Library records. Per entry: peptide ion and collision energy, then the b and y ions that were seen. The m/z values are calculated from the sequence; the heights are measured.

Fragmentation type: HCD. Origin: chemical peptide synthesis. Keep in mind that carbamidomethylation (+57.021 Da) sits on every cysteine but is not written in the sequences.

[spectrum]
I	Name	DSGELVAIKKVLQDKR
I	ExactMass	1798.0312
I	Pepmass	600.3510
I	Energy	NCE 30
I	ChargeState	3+
mass/charge | rel_int | annotation
:-: | :-: | :-:
175.119 | 11.4 | y1
203.066 | 25.0 | b2
260.088 | 6.8 | b3
303.214 | 70.5 | y2
330.195 | 2.3 | y5 2+
379.730 | 2.3 | y6 2+
389.130 | 29.5 | b4
418.241 | 3.4 | y3
443.777 | 5.7 | y7 2+
502.214 | 13.6 | b5
507.825 | 14.8 | y8 2+
546.299 | 9.1 | y4
564.367 | 18.2 | y9 2+
570.835 | 2.3 | b11 2+
599.885 | 80.7 | y10 2+
601.283 | 5.7 | b6
649.419 | 85.2 | y11 2+
659.383 | 17.0 | y5
672.320 | 3.4 | b7
691.406 | 2.3 | b13 2+
705.961 | 73.9 | y12 2+
748.920 | 13.6 | b14 2+
758.452 | 13.6 | y6
770.483 | 22.7 | y13 2+
798.993 | 100.0 | y14 2+
812.967 | 2.3 | b15 2+
842.509 | 5.7 | y15 2+
886.547 | 14.8 | y7
1014.642 | 6.8 | y8
1127.726 | 2.3 | y9
1198.763 | 2.3 | y10

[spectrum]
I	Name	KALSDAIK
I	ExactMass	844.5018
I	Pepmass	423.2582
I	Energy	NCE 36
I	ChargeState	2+
mass/charge | rel_int | annotation
:-: | :-: | :-:
147.113 | 100.0 | y1
200.139 | 6.2 | b2
258.145 | 4.2 | b5 2+
260.197 | 33.3 | y2
313.223 | 6.2 | b3
331.234 | 20.8 | y3
446.261 | 4.2 | y4
515.282 | 25.0 | b5
533.293 | 27.1 | y5
586.320 | 35.4 | b6
646.377 | 27.1 | y6
717.414 | 35.4 | y7

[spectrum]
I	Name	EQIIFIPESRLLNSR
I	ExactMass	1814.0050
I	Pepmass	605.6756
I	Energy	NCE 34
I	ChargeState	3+
mass/charge | rel_int | annotation
:-: | :-: | :-:
175.119 | 4.0 | y1
258.108 | 27.0 | b2
371.193 | 6.0 | b3
423.251 | 17.0 | y7 2+
536.299 | 50.0 | y9 2+
592.841 | 33.0 | y10 2+
602.362 | 2.0 | y5
666.375 | 100.0 | y11 2+
722.917 | 74.0 | y12 2+
779.459 | 45.0 | y13 2+
1071.591 | 4.0 | y9

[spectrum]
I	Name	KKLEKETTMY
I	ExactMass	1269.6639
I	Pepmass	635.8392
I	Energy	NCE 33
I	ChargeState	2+
mass/charge | rel_int | annotation
:-: | :-: | :-:
182.081 | 85.7 | y1
257.197 | 61.2 | b2
313.122 | 100.0 | y2
370.281 | 22.4 | b3
479.782 | 61.2 | b8 2+
499.324 | 59.2 | b4
545.302 | 85.7 | b9 2+
571.792 | 42.9 | y9 2+
772.355 | 38.8 | y6
857.509 | 28.6 | b7
901.397 | 24.5 | y7
958.557 | 75.5 | b8
1014.481 | 63.3 | y8
1089.597 | 44.9 | b9
1142.576 | 40.8 | y9

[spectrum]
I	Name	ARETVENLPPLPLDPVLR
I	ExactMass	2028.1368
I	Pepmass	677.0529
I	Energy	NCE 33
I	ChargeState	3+
mass/charge | rel_int | annotation
:-: | :-: | :-:
175.119 | 8.0 | y1
400.698 | 4.0 | b7 2+
405.248 | 21.0 | y7 2+
457.241 | 8.0 | b8 2+
458.236 | 2.0 | b4
484.324 | 74.0 | y4
505.767 | 3.0 | b9 2+
510.316 | 4.0 | y9 2+
554.293 | 4.0 | b10 2+
557.304 | 7.0 | b5
558.842 | 100.0 | y10 2+
599.351 | 9.0 | y5
686.347 | 13.0 | b6
712.435 | 6.0 | y6
800.390 | 63.0 | b7
809.488 | 65.0 | y7
913.474 | 65.0 | b8
922.572 | 7.0 | y8
1019.625 | 38.0 | y9
1116.678 | 20.0 | y10
1220.663 | 5.0 | b11

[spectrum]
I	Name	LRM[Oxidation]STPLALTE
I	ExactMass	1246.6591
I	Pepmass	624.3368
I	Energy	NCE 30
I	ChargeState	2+
mass/charge | rel_int | annotation
:-: | :-: | :-:
148.060 | 33.0 | y1
249.108 | 100.0 | y2
303.157 | 1.0 | b5 2+
351.684 | 6.0 | b6 2+
362.192 | 9.0 | y3
408.226 | 11.0 | b7 2+
433.229 | 2.0 | y4
443.744 | 50.0 | b8 2+
500.286 | 12.0 | b9 2+
550.810 | 21.0 | b10 2+
605.308 | 17.0 | b5
643.366 | 8.0 | y6
815.444 | 24.0 | b7
831.446 | 10.0 | y8
886.482 | 87.0 | b8
999.566 | 50.0 | b9
1100.613 | 4.0 | b10

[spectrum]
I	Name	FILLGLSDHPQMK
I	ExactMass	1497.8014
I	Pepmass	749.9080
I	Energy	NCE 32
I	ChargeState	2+
mass/charge | rel_int | annotation
:-: | :-: | :-:
147.113 | 5.0 | y1
261.160 | 100.0 | b2
278.153 | 7.0 | y2
374.244 | 44.0 | b3
406.212 | 4.0 | y3
421.695 | 1.0 | y7 2+
478.237 | 2.0 | y8 2+
487.328 | 2.0 | b4
503.265 | 52.0 | y4
506.748 | 10.0 | y9 2+
544.349 | 5.0 | b5
563.290 | 15.0 | y10 2+
619.832 | 17.0 | y11 2+
640.324 | 22.0 | y5
657.433 | 1.0 | b6
676.374 | 2.0 | y12 2+
755.350 | 6.0 | y6
842.383 | 22.0 | y7
955.467 | 11.0 | y8
996.551 | 3.0 | b9
1012.488 | 68.0 | y9
1125.572 | 34.0 | y10
1221.663 | 2.0 | b11
1238.656 | 24.0 | y11

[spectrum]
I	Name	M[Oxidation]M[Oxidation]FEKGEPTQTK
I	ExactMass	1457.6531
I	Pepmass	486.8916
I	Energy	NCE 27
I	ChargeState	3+
mass/charge | rel_int | annotation
:-: | :-: | :-:
147.113 | 5.0 | y1
248.160 | 6.0 | y2
287.663 | 55.0 | y5 2+
295.078 | 13.0 | b2
376.219 | 3.0 | y3
378.656 | 2.0 | b6 2+
442.146 | 5.0 | b3
443.178 | 29.0 | b7 2+
444.743 | 12.0 | y8 2+
477.267 | 11.0 | y4
491.704 | 2.0 | b8 2+
509.264 | 10.0 | y9 2+
542.228 | 1.0 | b9 2+
571.189 | 9.0 | b4
574.320 | 100.0 | y5
582.798 | 57.0 | y10 2+
606.257 | 2.0 | b10 2+
656.316 | 18.0 | y11 2+
699.284 | 2.0 | b5
703.362 | 2.0 | y6
756.305 | 2.0 | b6
760.384 | 12.0 | y7
885.348 | 8.0 | b7
888.479 | 2.0 | y8

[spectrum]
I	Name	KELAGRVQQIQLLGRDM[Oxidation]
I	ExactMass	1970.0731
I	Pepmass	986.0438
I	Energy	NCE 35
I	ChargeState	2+
mass/charge | rel_int | annotation
:-: | :-: | :-:
166.053 | 9.1 | y1
626.362 | 18.2 | b11 2+
655.389 | 18.2 | b6
682.904 | 18.2 | b12 2+
846.007 | 18.2 | b15 2+
857.475 | 18.2 | y15 2+
903.521 | 100.0 | b16 2+

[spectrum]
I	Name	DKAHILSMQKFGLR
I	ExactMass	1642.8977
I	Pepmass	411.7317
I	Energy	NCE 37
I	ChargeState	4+
mass/charge | rel_int | annotation
:-: | :-: | :-:
175.119 | 100.0 | y1
226.616 | 4.0 | b4 2+
244.129 | 3.0 | b2
288.203 | 33.0 | y2
315.166 | 3.0 | b3
339.700 | 4.0 | b6 2+
345.224 | 78.0 | y3
383.216 | 7.0 | b7 2+
440.247 | 7.0 | y7 2+
452.225 | 46.0 | b4
483.763 | 11.0 | y8 2+
492.293 | 98.0 | y4
510.298 | 4.0 | y13 3+
540.305 | 7.0 | y9 2+
565.309 | 18.0 | b5
620.388 | 37.0 | y5
678.393 | 4.0 | b6
748.446 | 20.0 | y6
765.425 | 7.0 | b7
879.487 | 6.0 | y7
966.519 | 9.0 | y8

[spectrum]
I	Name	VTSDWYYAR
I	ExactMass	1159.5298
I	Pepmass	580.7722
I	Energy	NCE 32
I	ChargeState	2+
mass/charge | rel_int | annotation
:-: | :-: | :-:
175.119 | 10.0 | y1
201.123 | 31.0 | b2
246.156 | 6.0 | y2
379.685 | 2.0 | y5 2+
403.182 | 3.0 | b4
409.219 | 20.0 | y3
572.283 | 41.0 | y4
589.262 | 1.0 | b5
758.362 | 58.0 | y5
873.389 | 25.0 | y6
960.421 | 100.0 | y7
1061.469 | 36.0 | y8

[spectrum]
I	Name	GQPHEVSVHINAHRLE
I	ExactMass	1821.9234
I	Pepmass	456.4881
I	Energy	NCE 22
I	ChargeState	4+
mass/charge | rel_int | annotation
:-: | :-: | :-:
148.060 | 2.0 | y1
186.087 | 13.0 | b2
426.738 | 2.0 | y7 2+
495.267 | 2.0 | y8 2+
514.271 | 7.0 | y13 3+
546.622 | 100.0 | y14 3+
588.318 | 2.0 | y10 2+
637.852 | 1.0 | y11 2+
702.373 | 4.0 | y12 2+
739.385 | 1.0 | y6